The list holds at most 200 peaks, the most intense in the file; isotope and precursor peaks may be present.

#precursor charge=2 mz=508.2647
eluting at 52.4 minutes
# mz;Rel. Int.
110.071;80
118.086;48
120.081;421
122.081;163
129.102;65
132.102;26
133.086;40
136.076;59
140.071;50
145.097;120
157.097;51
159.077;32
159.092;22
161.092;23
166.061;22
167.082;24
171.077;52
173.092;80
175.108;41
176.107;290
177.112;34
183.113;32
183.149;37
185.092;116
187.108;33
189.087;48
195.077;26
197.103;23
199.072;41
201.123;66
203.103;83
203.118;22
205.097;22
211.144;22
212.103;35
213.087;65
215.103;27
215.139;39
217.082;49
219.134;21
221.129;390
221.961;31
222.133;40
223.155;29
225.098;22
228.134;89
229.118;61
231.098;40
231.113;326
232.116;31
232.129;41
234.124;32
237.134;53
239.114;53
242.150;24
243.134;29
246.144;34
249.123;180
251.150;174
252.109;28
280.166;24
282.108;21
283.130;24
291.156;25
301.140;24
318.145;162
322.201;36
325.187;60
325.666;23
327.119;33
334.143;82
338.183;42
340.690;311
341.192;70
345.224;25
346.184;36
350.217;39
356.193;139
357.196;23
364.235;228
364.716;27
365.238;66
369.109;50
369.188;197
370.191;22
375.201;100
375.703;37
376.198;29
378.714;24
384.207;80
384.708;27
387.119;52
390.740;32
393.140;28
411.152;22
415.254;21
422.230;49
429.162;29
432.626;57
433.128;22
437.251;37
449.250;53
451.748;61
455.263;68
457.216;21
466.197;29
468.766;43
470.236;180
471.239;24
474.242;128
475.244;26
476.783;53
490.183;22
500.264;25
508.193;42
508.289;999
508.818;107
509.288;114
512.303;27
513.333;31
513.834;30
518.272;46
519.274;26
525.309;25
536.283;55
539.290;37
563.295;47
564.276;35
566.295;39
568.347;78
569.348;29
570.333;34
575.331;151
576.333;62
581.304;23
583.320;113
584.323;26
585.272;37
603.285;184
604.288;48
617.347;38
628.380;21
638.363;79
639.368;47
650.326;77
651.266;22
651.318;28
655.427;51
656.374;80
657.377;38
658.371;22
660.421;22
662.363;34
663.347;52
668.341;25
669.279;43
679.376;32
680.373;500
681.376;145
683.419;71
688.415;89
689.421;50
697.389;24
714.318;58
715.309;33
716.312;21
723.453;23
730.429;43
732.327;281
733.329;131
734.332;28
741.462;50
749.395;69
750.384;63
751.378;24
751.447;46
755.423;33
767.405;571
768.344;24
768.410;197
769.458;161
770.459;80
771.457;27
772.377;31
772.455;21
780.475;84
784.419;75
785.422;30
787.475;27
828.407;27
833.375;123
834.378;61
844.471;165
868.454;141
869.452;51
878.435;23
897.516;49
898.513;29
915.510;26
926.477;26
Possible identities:
  FTSPLTHNV (very strong, 99%)
Modified residues: none; Chemical formula: C46H70N12O14; Precursor error: +1.4 ppm; Intensity explained: 37%; Bond coverage: 8 of 8; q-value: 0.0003; From protein: GDP-fucose transporter 1 (SLC35C1, Q96A29); Protein positions: 290-298
Assigned peaks:
imm(H): 110.071
y1: 118.086
imm(F): 120.081
int SP-CO: 157.097
int TS-CO: 161.092
int SP-H2O: 167.082
int TS-H2O: 171.077
int PL-CO: 183.149
int SP: 185.092
int TS: 189.087
int PL: 211.144
y2-NH3: 215.103
int LT: 215.139
a2: 221.129
a2 isotope: 222.133
b2-H2O: 231.113
b2-H2O isotope: 232.116
y2: 232.129
int TH: 239.114
b2: 249.123
int HN: 252.109
b3-H2O: 318.145
y6++: 340.690
y6++ isotope: 341.192
y3: 369.188
y3 isotope: 370.191
y7-H2O++: 375.201
y7-H2O++ isotope: 375.703
y7++: 384.207
y7++ isotope: 384.708
int PLTH: 449.250
y4: 470.236
y4 isotope: 471.239
int PLTHN: 563.295
y5-NH3: 566.295
y5: 583.320
y5 isotope: 584.323
y6-H2O: 662.363
y6-NH3: 663.347
y6: 680.373
y6 isotope: 681.376
y7-H2O: 749.395
y7-NH3: 750.384
y7: 767.405
y7 isotope: 768.410
y8: 868.454
y8 isotope: 869.452

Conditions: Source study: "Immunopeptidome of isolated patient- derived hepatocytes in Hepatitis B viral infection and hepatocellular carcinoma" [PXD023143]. Taxon: Homo sapiens. Experimental condition: extract: HLA-I bound peptides (immunoprecipitation). The samples were not digested with a protease. Instrument: Orbitrap Fusion Lumos (fragmentation by HCD).